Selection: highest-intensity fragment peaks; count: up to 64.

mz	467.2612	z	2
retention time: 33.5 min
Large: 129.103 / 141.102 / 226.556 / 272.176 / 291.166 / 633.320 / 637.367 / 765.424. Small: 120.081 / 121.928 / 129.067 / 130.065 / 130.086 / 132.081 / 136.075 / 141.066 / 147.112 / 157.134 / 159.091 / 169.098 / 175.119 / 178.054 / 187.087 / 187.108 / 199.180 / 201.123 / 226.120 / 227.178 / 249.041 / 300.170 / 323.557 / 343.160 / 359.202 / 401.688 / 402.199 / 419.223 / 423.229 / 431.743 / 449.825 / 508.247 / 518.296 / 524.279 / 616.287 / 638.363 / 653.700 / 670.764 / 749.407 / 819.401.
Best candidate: APQITTFR (prob. 0.99)
Calculated mass: 932.5080 Da
Mass error: -0.1 ppm
Intensity explained: 26%
Bond coverage: 6 of 7
Precursor neutral mass: 932.508 Da
Residues whose order the peaks leave open: T6-F7
What each peak is: 175.12 is y_1 +R | 423.23 is y_3 +TF | 524.28 is y_4 +T | 637.37 is y_5 +I | 765.42 is y_6 +Q | 431.74 is y_7++ +P | 169.10 is b_2 +AP | 141.10 is a_2 | 120.08 is immonium F

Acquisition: Taxonomy: Fomitopsis pinicola. The protein sample was treated with trypsin for digestion. Spectra from Orbitrap Exploris 480.